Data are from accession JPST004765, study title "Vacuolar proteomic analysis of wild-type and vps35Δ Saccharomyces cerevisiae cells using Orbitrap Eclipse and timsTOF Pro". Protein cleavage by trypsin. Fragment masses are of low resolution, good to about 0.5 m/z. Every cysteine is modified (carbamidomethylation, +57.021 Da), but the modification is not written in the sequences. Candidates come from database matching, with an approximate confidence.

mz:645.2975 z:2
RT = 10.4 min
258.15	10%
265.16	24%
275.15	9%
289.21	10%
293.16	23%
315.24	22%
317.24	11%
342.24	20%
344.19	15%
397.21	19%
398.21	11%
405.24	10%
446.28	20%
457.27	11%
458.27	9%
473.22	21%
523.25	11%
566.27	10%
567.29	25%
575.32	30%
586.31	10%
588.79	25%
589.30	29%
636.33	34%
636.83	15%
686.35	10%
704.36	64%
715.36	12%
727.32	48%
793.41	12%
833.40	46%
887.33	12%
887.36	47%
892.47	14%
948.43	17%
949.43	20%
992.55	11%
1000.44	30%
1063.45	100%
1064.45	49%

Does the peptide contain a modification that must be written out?
No.

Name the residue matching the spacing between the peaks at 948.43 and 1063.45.
The gap comes to 115.02. The residue that fits is aspartate (D), residue mass 115.03.

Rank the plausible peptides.
1. LLDDEEEEAAR (0.99)

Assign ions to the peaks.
{"317.24": "y3", "342.24": "b3", "446.28": "y4", "457.27": "b4", "575.32": "y5", "586.31": "b5", "588.79": "y10²⁺", "636.33": "precursor-H2O²⁺", "686.35": "y6-H2O", "704.36": "y6", "715.36": "b6", "833.40": "y7", "948.43": "y8", "1063.45": "y9", "1064.45": "y9+i"}

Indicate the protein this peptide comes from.
t-SNARE affecting a late Golgi compartment protein 2 (TLG2, Q08144), residues 206 to 216.

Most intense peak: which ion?
For m/z 1063.45, the assignment is y9: the last 9 residues (DDEEEEAAR), charge 1+.